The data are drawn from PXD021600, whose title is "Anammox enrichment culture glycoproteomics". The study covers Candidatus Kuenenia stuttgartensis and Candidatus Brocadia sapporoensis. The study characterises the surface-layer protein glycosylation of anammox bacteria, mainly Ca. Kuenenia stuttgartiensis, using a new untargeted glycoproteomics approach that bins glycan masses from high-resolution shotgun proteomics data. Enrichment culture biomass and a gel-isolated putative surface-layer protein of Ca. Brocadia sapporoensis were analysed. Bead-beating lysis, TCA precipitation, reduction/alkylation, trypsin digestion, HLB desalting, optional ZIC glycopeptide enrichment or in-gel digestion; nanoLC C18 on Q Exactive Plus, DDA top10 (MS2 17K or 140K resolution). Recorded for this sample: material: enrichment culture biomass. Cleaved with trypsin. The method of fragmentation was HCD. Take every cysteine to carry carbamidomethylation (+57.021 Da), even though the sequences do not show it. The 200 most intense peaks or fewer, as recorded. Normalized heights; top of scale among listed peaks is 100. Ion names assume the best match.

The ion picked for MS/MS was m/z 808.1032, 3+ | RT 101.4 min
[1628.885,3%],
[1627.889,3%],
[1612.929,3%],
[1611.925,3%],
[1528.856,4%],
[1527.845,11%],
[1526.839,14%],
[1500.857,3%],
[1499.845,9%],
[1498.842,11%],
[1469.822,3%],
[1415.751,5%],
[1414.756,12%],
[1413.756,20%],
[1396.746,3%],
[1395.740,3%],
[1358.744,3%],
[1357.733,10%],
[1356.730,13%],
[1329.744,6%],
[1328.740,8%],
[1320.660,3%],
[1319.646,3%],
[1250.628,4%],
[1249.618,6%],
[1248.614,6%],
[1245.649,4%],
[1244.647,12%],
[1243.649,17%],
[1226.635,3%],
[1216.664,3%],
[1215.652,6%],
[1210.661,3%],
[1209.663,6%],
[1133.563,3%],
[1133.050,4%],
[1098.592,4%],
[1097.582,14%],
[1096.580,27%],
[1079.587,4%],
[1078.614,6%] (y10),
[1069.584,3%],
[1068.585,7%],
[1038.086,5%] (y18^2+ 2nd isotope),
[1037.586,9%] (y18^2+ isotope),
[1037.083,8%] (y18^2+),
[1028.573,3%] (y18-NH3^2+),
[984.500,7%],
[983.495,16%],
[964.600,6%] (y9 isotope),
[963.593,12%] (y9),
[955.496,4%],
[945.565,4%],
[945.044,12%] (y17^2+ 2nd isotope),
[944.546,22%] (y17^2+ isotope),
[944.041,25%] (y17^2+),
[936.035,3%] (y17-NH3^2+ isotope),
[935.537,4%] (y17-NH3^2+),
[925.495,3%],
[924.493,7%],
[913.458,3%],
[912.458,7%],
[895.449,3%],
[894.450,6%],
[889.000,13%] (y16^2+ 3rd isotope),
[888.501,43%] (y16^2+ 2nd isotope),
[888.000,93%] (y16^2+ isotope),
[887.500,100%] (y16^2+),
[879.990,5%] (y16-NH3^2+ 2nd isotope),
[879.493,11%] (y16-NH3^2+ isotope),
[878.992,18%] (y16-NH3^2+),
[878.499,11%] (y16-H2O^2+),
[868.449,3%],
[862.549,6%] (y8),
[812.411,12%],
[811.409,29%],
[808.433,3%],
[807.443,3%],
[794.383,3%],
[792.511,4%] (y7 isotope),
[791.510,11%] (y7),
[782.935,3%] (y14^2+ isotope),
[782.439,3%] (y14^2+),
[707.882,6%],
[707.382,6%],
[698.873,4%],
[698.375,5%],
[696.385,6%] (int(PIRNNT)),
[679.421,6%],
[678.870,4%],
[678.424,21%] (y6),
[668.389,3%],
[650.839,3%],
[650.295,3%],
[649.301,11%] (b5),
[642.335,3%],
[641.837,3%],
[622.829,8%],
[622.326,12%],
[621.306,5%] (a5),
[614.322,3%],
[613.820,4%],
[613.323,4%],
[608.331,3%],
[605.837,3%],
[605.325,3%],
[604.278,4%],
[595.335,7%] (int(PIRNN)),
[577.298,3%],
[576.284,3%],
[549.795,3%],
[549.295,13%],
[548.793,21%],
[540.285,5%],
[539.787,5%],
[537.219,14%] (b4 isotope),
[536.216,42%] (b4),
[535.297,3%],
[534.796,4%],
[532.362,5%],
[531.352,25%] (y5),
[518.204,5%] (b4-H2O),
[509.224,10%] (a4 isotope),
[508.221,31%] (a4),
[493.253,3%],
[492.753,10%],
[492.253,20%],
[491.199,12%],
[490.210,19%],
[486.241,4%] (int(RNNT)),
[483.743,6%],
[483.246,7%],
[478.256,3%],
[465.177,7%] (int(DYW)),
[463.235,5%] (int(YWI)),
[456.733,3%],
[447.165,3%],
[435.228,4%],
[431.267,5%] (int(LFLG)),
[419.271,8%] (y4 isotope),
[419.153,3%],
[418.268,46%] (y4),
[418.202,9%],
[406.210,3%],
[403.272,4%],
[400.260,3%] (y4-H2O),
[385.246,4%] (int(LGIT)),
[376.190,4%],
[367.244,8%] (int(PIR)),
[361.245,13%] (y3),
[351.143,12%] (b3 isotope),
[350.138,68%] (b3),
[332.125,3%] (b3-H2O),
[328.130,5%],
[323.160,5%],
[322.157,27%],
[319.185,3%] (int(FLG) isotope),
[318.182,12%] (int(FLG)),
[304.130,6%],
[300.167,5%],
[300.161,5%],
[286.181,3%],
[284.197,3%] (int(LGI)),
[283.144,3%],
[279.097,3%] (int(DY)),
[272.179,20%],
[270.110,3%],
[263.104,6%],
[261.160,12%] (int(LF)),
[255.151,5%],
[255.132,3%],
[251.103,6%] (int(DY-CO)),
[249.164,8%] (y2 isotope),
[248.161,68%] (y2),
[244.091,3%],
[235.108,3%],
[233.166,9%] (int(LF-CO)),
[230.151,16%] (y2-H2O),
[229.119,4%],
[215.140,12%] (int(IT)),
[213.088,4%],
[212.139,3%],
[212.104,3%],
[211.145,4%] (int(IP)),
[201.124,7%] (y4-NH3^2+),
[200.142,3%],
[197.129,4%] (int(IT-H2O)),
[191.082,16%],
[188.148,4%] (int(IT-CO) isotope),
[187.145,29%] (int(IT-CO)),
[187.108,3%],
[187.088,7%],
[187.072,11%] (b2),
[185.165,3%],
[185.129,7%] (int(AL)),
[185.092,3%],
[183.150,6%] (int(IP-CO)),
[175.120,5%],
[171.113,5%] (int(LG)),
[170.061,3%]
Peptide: ADYWIPIRNNTDTALFLGITK 99%
PTMs: none | Formula: C112H172N28O32 | Calculated mass: 2421.2692 Da | Share of listed intensity explained: 55% | Bond coverage: 14 of 20 | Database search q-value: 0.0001 | Source protein: Nitrite oxidoreductase subunit A (narG, Q1PZD8) | Location: 344-364 | Order not fixed by the main ion series: A1-D2, P6-I7, R8-T11, T20-K21